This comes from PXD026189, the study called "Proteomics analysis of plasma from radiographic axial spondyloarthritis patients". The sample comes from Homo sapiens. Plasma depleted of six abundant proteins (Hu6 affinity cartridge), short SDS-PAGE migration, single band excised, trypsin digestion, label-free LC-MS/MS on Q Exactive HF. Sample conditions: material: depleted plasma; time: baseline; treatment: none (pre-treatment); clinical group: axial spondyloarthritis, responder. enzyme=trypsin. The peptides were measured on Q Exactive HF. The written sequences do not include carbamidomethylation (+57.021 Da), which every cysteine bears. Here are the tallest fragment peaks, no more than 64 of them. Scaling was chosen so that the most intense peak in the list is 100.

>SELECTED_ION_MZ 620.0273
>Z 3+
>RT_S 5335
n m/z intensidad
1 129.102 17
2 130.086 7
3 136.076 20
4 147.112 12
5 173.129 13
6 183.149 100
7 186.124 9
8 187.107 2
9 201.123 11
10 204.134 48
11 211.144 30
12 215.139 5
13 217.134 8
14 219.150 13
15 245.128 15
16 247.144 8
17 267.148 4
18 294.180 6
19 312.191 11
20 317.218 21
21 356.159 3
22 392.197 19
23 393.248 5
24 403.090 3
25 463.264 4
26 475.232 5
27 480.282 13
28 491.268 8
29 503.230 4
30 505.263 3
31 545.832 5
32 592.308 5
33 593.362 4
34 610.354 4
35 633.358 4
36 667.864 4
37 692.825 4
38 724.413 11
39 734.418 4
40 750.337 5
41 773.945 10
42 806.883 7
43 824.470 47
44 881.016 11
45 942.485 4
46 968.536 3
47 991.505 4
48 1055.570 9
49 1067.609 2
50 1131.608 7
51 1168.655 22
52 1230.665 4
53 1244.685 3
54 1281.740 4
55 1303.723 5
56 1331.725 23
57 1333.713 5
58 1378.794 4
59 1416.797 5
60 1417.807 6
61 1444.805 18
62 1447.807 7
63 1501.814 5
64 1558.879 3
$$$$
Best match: PITVIDEIRDLLYIGK (confident)
Chemical formula: C86H144N20O25 | Calculated monoisotopic mass: 1857.0612 Da | Precursor mass error: -0.6 ppm | Intensity explained: 64% | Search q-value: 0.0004 | Organism: Homo sapiens | Observed mass: 1857.060 Da | Specificity: one end was not made by the enzyme | Stretches of unproven order: I8-L11
Matched peaks:
| m/z | ion |
|---|---|
| 183.15 | a2+ |
| 204.13 | y2+ |
| 824.47 | y14++ |
| 211.14 | b2+ |
| 317.22 | y3+ |
| 136.08 | imm. Y |
| 129.10 | y1-H2O+ |
| 173.13 | internal TV-CO |
| 480.28 | y4+ |
| 147.11 | y1+ |
| 724.41 | y12++ |
| 312.19 | b3+ |
| 881.02 | y15++ |
| 201.12 | internal TV |
| 773.95 | y13++ |
| 186.12 | y2-H2O+ |
| 130.09 | y1-NH3+ |
| 1447.81 | y12+ |
| 294.18 | b3-H2O+ |
| 393.25 | b4-H2O+ |
| 545.83 | y9++ |
| 215.14 | internal IT |
| 1378.79 | b12+ |
| 667.86 | y11++ |
| 610.35 | y10++ |
| 633.36 | b11++ |
| 593.36 | y5+ |
| 505.26 | internal DLLY |
| 187.11 | y2-NH3+ |